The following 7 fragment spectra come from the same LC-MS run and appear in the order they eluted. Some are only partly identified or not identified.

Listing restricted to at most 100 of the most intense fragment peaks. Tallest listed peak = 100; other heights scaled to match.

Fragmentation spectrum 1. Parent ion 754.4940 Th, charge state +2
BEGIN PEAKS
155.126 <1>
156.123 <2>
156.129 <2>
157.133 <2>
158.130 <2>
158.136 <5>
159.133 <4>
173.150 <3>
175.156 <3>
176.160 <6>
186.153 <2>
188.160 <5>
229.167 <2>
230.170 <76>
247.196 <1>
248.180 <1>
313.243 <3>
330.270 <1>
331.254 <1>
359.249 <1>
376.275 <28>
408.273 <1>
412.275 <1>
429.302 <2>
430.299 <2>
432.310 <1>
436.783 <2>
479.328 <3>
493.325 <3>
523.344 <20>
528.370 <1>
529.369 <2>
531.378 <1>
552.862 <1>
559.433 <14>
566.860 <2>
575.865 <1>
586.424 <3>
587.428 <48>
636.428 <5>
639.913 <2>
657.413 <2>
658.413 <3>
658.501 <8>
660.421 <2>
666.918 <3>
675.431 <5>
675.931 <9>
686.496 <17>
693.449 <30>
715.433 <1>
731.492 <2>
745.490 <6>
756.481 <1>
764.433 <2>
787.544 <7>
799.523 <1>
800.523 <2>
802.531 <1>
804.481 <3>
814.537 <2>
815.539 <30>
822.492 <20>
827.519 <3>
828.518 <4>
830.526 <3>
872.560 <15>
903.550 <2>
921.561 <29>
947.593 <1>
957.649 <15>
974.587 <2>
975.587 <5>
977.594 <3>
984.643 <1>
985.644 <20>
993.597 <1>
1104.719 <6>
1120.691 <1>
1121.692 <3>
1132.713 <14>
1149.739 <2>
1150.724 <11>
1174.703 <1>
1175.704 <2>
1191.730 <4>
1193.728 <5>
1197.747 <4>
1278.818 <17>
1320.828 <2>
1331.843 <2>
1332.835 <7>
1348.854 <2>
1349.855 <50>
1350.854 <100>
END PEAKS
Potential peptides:
1) [TMT6plex]-K[TMT6plex]VEGLFK[TMT6plex] (high)
Mods: a TMT 6/10/11-plex tag on the N-terminus, a TMT 6/10/11-plex tag on K1 and a TMT 6/10/11-plex tag on K7
Calculated monoisotopic mass: 1506.9742 Da
Matched intensity: 56%
Backbone bonds with an ion: 6 of 6
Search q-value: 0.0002
Taxon: Drosophila melanogaster
Measured neutral mass: 1506.973 Da
Annotation: tag ion (230.170) | b1 (587.428) | y4 (693.449) | b3 (815.539) | y6 (921.561) | y1 (376.275) | y2 (523.344) | b5 (985.644) | y5 (822.492) | b2 (686.496) | a5 (957.649) | b4 (872.560) | a1 (559.433) | b6 (1132.713) | a2 (658.501) | a3 (787.544) | p-18^2+ (745.490) | a6 (1104.719) | y3 (636.428) | b5^2+ (493.325) | y5-18 (804.481) | b4^2+ (436.783) | y6-18 (903.550) | b6^2+ (566.860) | y1-17 (359.249)

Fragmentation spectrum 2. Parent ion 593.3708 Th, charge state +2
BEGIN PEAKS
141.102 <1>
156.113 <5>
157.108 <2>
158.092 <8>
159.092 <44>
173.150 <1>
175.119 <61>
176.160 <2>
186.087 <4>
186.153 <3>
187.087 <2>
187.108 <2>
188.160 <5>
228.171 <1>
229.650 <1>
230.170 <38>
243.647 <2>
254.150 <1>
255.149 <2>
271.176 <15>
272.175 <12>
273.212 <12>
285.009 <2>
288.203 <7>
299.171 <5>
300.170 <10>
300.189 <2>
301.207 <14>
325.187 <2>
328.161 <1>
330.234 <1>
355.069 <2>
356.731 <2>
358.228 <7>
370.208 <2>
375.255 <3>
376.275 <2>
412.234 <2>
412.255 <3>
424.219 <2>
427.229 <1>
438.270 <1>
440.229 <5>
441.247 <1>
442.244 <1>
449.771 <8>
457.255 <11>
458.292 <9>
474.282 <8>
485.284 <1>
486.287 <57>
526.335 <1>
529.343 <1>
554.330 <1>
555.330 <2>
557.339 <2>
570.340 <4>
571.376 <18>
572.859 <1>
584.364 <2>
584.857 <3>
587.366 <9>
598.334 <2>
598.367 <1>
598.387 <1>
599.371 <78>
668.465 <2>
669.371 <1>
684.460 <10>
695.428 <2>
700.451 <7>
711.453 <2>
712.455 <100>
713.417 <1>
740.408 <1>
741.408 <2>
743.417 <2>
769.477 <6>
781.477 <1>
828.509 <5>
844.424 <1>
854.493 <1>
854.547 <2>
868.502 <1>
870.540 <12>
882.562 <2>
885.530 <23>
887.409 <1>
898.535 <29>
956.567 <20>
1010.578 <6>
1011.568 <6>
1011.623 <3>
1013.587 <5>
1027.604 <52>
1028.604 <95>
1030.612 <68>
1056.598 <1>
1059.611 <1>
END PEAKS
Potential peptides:
1) [TMT6plex]-AGQILWIR (high)
Mods: a TMT 6/10/11-plex tag on the N-terminus
Calculated monoisotopic mass: 1184.7233 Da
Matched intensity: 64%
Backbone bonds with an ion: 7 of 7
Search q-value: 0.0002
Taxon: Drosophila melanogaster
Measured neutral mass: 1184.727 Da
Annotation: b5 (712.455) | b4 (599.371) | y1 (175.119) | b3 (486.287) | W immonium (159.092) | tag ion (230.170) | b6 (898.535) | y7 (885.530) | a4 (571.376) | y2-17 (271.176) | b1 (301.207) | int(LW-28) (272.175) | a6 (870.540) | a1 (273.212) | y3-17 (457.255) | int(LW) (300.170) | a5 (684.460) | a3 (458.292) | y4 (587.366) | y3 (474.282) | y1-17 (158.092) | y2 (288.203) | b2 (358.228) | y5 (700.451) | int(GQI) (299.171) | y6 (828.509) | int(GQ) (186.087) | y4-17 (570.340) | b7 (1011.623) | p-17^2+ (584.857) | int(GQIL) (412.255) | p-18^2+ (584.364) | y1-18 (157.108) | b5-17 (695.428) | int(ILWI) (526.335) | a2 (330.234) | y7-17 (868.502)

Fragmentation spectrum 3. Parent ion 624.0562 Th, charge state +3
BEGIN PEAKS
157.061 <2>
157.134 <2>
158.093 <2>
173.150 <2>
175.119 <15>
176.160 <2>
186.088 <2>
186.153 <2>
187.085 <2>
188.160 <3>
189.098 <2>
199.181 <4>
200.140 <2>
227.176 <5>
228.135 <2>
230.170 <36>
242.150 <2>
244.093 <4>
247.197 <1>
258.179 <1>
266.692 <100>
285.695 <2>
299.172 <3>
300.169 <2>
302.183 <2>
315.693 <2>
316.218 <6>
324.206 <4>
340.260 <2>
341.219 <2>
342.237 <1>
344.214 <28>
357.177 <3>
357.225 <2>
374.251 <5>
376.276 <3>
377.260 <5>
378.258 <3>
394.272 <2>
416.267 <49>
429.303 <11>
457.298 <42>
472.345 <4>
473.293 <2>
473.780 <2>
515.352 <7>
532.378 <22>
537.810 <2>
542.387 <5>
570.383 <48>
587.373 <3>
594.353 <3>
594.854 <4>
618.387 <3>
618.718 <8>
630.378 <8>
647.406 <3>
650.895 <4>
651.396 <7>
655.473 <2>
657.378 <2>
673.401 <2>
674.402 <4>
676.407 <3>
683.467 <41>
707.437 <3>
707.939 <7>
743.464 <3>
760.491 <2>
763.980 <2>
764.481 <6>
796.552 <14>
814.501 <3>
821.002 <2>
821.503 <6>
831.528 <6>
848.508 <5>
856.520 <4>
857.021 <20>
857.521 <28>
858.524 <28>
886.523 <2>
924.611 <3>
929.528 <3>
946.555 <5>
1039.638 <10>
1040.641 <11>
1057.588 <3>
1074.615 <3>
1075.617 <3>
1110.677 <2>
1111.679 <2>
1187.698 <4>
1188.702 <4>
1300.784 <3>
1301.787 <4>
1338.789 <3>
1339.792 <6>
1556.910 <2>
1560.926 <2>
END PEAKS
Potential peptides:
1) [TMT6plex]-NILVVSTIDPGRK[TMT6plex] (medium)
Measured neutral mass: 1869.147 Da
Annotation: y2^2+ (266.692) | b3 (570.383) | b2 (457.298) | tag ion (230.170) | b1 (344.214) | y2 (532.378) | a2 (429.303) | y2-17 (515.352) | y10^2+ 13C (651.396) | a1 (316.218) | a3 (542.387) | y10^2+ (650.895) | y10 13C (1301.787) | y11^2+ (707.437) | p-17^3+ (618.387) | b11 (1338.789) | y1 (376.276) | y10 (1300.784) | y12^2+ (763.980) | y2-17^2+ (258.179)

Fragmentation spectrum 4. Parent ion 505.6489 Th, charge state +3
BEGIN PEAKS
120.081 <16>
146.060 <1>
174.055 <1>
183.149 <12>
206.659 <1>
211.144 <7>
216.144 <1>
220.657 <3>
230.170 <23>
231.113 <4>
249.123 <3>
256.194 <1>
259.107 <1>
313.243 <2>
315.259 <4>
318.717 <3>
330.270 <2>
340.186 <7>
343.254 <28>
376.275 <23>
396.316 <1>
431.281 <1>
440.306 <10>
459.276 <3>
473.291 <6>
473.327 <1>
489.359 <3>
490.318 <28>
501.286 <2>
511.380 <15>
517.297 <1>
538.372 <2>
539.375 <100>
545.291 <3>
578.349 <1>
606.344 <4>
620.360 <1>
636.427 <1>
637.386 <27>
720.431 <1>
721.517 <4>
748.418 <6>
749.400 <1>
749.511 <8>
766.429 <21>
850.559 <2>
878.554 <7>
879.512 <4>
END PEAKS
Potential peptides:
1) [TMT6plex]-LPVPIEFNK[TMT6plex] (high)
Mods: a TMT 6/10/11-plex tag on the N-terminus and a TMT 6/10/11-plex tag on K9
Calculated monoisotopic mass: 1513.9274 Da
Matched intensity: 88%
Backbone bonds with an ion: 8 of 8
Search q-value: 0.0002
Measured neutral mass: 1513.925 Da
Annotation: b3 (539.375) | y2 (490.318) | b1 (343.254) | y3 (637.386) | y1 (376.275) | tag ion (230.170) | y4 (766.429) | F immonium (120.081) | a3 (511.380) | int(PI-28) (183.149) | b2 (440.306) | b5 (749.511) | int(PIE) (340.186) | b6 (878.554) | int(PI) (211.144) | y4-18 (748.418) | y2-17 (473.291) | a1 (315.259) | a5 (721.517) | y5 (879.512) | a6 (850.559) | y3-17 (620.360) | b4 (636.427) | y4-17 (749.400)

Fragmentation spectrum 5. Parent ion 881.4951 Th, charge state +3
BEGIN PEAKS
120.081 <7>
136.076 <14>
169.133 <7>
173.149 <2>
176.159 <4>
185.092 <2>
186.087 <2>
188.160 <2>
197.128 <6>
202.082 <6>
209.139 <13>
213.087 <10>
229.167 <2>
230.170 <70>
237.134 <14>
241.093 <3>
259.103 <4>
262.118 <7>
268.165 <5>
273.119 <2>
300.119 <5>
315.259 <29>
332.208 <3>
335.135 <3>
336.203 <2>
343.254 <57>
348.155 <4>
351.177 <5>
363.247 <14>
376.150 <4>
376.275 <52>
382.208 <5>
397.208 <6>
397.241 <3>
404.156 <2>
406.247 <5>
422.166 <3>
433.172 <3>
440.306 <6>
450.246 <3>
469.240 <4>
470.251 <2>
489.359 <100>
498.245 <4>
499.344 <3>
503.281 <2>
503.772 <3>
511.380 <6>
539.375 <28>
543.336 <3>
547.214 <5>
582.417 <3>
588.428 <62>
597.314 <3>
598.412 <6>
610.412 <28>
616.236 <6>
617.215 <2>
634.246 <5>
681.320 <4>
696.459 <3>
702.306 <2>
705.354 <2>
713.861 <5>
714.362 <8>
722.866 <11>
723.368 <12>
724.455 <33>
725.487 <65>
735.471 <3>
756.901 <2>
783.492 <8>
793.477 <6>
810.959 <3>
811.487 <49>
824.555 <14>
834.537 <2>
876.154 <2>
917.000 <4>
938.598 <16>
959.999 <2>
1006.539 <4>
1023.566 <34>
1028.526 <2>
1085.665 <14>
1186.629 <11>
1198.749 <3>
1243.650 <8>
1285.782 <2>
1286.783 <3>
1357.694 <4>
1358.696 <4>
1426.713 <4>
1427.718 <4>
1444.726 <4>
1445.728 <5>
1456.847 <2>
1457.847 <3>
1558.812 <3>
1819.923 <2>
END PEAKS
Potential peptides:
1) [TMT6plex]-LPVANSPDYGNSLFNVHVLK[TMT6plex] (high)
Mods: a TMT 6/10/11-plex tag on the N-terminus and a TMT 6/10/11-plex tag on K20
Calculated monoisotopic mass: 2641.4634 Da
Matched intensity: 87%
Backbone bonds with an ion: 18 of 19
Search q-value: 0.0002
Measured neutral mass: 2641.463 Da
Annotation: y2 (489.359) | tag ion (230.170) | y4 (725.487) | y3 (588.428) | b1 (343.254) | y1 (376.275) | b6 (811.487) | b8 (1023.566) | b5 (724.455) | a1 (315.259) | b3 (539.375) | b4 (610.412) | y6 (938.598) | Y immonium (136.076) | int(VH) (237.134) | y7 (1085.665) | y4^2+ (363.247) | y5 (824.555) | int(VH-28) (209.139) | b9 (1186.629) | int(PD) (213.087) | a6 (783.492) | b10 (1243.650) | int(PV-28) (169.133) | int(FN) (262.118) | F immonium (120.081) | a3 (511.380) | int(PV) (197.128) | b6-18 (793.477) | b2 (440.306) | int(NS) (202.082) | int(PDYGNS) (634.246) | int(PDYGN) (547.214) | int(NVH) (351.177) | int(SPD) (300.119) | int(PVAN) (382.208) | b12 13C (1445.728) | int(PVA) (268.165) | int(PDY) (376.150) | b11 13C (1358.696) | int(PVANS) (469.240) | b11 (1357.694) | b8-17 (1006.539) | b12 (1444.726) | int(GNS) (259.103) | b12-18 13C (1427.718) | b12-18 (1426.713) | int(FNVH) (498.245) | y7^2+ (543.336) | int(GNS-18) (241.093) | a4 (582.417) | int(PDYG) (433.172) | a5 (696.459) | int(YGN) (335.135) | y8 (1198.749) | y9 13C (1286.783) | int(YGNS) (422.166) | int(NVHV) (450.246) | y11 13C (1457.847) | int(SP) (185.092) | y9 (1285.782) | y11 (1456.847) | int(ANS) (273.119) | int(VHV) (336.203) | int(AN) (186.087)

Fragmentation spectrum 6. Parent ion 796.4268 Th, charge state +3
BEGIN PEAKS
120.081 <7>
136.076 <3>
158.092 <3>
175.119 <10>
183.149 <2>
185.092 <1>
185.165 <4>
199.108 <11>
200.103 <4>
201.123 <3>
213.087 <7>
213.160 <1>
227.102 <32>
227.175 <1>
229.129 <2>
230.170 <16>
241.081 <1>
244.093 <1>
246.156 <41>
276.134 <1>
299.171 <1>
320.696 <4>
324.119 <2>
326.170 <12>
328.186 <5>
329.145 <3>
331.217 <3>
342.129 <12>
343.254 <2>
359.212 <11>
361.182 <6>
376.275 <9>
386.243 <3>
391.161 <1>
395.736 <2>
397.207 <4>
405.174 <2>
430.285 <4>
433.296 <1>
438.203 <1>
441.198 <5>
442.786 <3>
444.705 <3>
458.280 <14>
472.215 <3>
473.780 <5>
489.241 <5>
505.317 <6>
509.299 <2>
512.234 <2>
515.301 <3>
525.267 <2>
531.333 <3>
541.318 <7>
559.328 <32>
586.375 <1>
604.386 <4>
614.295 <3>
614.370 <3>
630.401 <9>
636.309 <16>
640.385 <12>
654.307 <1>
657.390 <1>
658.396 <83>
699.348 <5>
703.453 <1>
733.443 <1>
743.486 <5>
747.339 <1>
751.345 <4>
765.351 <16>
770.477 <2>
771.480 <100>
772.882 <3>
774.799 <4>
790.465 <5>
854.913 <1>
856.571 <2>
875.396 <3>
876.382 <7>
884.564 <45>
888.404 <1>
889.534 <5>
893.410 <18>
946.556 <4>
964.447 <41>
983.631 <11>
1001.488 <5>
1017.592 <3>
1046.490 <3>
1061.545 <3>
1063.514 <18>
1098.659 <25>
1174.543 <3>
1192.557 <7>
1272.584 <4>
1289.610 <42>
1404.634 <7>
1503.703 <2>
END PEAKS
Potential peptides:
1) [TMT6plex]-EVTVLLVDPEVAQEFQDAR (high)
Mods: a TMT 6/10/11-plex tag on the N-terminus
Calculated monoisotopic mass: 2386.2583 Da
Matched intensity: 87%
Backbone bonds with an ion: 18 of 18
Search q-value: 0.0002
Taxon: Drosophila melanogaster
Measured neutral mass: 2386.259 Da
Annotation: b5 (771.480) | b4 (658.396) | b6 (884.564) | y11 (1289.610) | y2 (246.156) | y8 (964.447) | int(PE) (227.102) | b3 (559.328) | b8 (1098.659) | y7 (893.410) | y9 (1063.514) | y5 (636.309) | y6 (765.351) | tag ion (230.170) | b2 (458.280) | int(PEV) (326.170) | b4-18 (640.385) | int(DPE) (342.129) | int(PE-28) (199.108) | b1 (359.212) | b7 (983.631) | y1 (175.119) | a4 (630.401) | b3-18 (541.318) | y12 (1404.634) | F immonium (120.081) | y10 (1192.557) | y7-17 (876.382) | int(DP) (213.087) | y3 (361.182) | y4 (489.241) | a5 (743.486) | int(VDPE) (441.198) | int(LVD) (328.186) | int(PEVA) (397.207) | int(AQ) (200.103) | y11-17 (1272.584) | a2 (430.285) | int(VL-28) (185.165) | y1-17 (158.092) | y7-18 (875.396) | a1 (331.217) | a3 (531.333) | y10-18 (1174.543) | y9-17 (1046.490) | y4-17 (472.215) | int(VT) (201.123) | int(AQE) (329.145) | a6 (856.571) | int(DPE-18) (324.119) | y2-17 (229.129) | int(PEVAQ) (525.267) | y13 (1503.703) | int(QEF) (405.174) | int(DP-28) (185.092) | int(VAQ) (299.171) | int(PEVAQE) (654.307) | int(VL) (213.160) | int(FQ) (276.134) | int(QD) (244.093) | int(LL) (227.175) | y7-18^2+ (438.203) | int(FQD) (391.161) | y6-18 (747.339)

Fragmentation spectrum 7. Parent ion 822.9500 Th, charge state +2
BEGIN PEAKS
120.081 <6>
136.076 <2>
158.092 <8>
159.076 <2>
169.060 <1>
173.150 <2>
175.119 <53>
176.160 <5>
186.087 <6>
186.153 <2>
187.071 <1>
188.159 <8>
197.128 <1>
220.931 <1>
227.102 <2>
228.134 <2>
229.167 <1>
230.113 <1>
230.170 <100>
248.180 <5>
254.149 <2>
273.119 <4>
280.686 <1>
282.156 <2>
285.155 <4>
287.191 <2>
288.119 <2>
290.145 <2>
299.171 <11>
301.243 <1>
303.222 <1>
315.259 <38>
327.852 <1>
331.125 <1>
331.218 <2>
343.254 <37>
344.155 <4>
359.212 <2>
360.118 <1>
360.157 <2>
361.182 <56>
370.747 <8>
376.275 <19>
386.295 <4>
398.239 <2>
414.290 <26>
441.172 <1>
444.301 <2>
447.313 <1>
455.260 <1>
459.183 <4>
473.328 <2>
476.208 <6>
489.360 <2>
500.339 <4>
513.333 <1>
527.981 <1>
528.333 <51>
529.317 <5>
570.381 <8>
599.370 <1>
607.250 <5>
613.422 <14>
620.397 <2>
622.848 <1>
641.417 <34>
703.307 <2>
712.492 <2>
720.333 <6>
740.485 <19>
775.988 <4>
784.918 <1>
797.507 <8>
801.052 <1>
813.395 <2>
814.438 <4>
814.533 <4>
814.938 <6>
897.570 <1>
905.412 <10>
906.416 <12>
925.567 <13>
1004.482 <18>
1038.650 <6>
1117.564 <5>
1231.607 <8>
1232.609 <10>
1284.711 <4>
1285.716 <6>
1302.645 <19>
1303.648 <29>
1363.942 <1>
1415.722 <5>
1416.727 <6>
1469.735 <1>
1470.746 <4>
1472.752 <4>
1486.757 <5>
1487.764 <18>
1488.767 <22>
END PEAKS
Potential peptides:
1) [TMT6plex]-IANIVGQLMDADR (high)
Mods: a TMT 6/10/11-plex tag on the N-terminus
Calculated monoisotopic mass: 1643.8868 Da
Matched intensity: 78%
Backbone bonds with an ion: 12 of 12
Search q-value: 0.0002
Taxon: Drosophila melanogaster
Measured neutral mass: 1643.885 Da
Annotation: tag ion (230.170) | y3 (361.182) | y1 (175.119) | b3 (528.333) | a1 (315.259) | b1 (343.254) | b4 (641.417) | y12 13C (1303.648) | b2 (414.290) | b5 (740.485) | y12 (1302.645) | y9 (1004.482) | a4 (613.422) | b7 (925.567) | y8 13C (906.416) | int(ANI) (299.171) | y8 (905.412) | y11 13C (1232.609) | y1-17 (158.092) | y11 (1231.607) | b6 (797.507) | y6 (720.333) | p-17^2+ 13C (814.938) | y4 (476.208) | b8 (1038.650) | int(AN) (186.087) | b10 13C (1285.716) | y5 (607.250) | y10 (1117.564) | y3-17 (344.155) | y4-17 (459.183) | a3 (500.339) | a2 (386.295) | b10 (1284.711) | int(VGQ) (285.155) | y2-17 (273.119) | p-17^2+ (814.438) | int(ANIV) (398.239) | int(NI) (228.134) | a5 (712.492) | y6-17 (703.307) | y2 (290.145) | int(LMD) (360.157) | int(DA-28) (159.076) | a7 (897.570) | int(DA) (187.071)

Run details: Organism of origin: Drosophila melanogaster. Proteolytic enzyme: trypsin. Fragmentation by HCD; spectra measured on Orbitrap Fusion.